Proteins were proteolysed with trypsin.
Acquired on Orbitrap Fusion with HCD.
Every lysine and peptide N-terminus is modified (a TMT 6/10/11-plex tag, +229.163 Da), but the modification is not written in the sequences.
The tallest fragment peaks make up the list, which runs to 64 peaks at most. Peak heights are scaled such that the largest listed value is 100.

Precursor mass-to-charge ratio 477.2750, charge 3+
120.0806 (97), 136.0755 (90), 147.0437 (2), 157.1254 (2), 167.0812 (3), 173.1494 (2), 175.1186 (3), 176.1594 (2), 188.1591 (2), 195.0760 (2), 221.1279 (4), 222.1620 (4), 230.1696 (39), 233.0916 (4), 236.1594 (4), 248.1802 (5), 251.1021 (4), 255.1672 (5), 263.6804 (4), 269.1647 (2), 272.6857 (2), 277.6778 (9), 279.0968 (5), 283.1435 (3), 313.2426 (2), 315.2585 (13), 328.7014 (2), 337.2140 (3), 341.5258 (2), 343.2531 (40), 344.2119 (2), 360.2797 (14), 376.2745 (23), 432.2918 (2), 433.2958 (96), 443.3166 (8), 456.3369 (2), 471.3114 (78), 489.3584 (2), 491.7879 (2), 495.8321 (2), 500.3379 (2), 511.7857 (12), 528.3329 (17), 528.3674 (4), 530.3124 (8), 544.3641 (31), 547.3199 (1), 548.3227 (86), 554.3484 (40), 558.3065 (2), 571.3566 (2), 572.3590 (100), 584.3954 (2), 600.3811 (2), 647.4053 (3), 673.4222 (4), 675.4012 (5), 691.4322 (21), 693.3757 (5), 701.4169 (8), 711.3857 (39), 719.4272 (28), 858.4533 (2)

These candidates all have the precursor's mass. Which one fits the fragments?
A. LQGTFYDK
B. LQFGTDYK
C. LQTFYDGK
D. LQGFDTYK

Option C, LQTFYDGK.

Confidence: high
Annotation: 120.0806 immonium F; 136.0755 immonium Y; 230.1696 cleaved tag; 251.1021 internal YD-CO; 279.0968 internal YD; 315.2585 a1; 343.2531 b1; 376.2745 y1; 433.2958 y2; 443.3166 a2; 471.3114 b2; 530.3124 y3-H2O; 544.3641 a3; 548.3227 y3; 554.3484 b3-H2O; 572.3590 b3; 691.4322 a4; 693.3757 y4-H2O; 701.4169 b4-H2O; 711.3857 y4; 719.4272 b4; 858.4533 y5